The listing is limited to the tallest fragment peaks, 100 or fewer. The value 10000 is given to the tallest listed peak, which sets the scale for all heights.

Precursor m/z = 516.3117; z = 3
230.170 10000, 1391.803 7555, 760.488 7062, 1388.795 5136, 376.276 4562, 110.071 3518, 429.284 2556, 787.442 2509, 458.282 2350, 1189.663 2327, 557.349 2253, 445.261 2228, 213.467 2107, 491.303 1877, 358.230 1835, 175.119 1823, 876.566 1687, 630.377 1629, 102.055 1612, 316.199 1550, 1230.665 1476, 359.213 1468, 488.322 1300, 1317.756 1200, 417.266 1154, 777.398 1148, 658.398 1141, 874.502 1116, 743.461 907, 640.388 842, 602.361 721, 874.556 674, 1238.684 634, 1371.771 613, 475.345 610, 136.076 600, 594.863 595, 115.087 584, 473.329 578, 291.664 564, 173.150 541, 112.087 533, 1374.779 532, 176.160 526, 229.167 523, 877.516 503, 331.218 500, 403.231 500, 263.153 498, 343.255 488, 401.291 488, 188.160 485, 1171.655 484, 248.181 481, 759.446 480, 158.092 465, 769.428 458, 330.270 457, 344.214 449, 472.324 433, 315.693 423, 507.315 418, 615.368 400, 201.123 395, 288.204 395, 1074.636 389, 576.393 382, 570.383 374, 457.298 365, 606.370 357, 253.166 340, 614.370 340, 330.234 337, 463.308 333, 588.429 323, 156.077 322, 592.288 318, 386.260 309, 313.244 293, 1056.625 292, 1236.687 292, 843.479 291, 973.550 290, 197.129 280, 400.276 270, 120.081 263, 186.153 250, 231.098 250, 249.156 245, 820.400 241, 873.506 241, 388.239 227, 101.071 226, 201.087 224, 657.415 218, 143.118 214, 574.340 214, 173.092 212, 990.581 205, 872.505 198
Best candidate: (tmt)-EVVTEIRDK(tmt) (very strong, 99%)
PTMs: a TMT 6/10/11-plex tag on the N-terminus and a TMT 6/10/11-plex tag on K9; Monoisotopic mass: 1545.9132 Da; Precursor error: +0.0 ppm; Bond coverage: 7 of 8; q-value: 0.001; Source protein: RNA-binding protein NOB1 (NOB1, Q9ULX3); Taxon: Homo sapiens; Observed mass: 1545.913 Da; Residues whose order the peaks leave open: I6-R7
Assignments: 102.055: immonium E; 112.087: immonium R-NH3; 230.170: tag ion; 315.693: y3-NH3++; 331.218: a1+; 359.213: b1+; 376.276: y1+; 458.282: b2+; 491.303: y2+; 557.349: b3+; 594.863: y8++; 630.377: y3-NH3+; 640.388: b4-H2O+; 658.398: b4+; 743.461: y4-NH3+; 759.446: a5+; 760.488: y4+; 769.428: b5-H2O+; 787.442: b5+; 872.505: y5-NH3+; 973.550: y6-NH3+; 990.581: y6+; 1056.625: b7+; 1171.655: b8+

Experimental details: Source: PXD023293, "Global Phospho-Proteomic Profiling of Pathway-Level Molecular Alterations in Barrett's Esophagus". The sample was prepared from Homo sapiens. Sample conditions: material: esophageal biopsy; multiplexed: Barrett's esophagus, paired adjacent normal and non-Barrett's control biopsies. The proteins were cleaved with trypsin. Data were collected on Q Exactive HF-X. Fragment m/z values are singly charged equivalents where a charge could be assigned, and as recorded otherwise.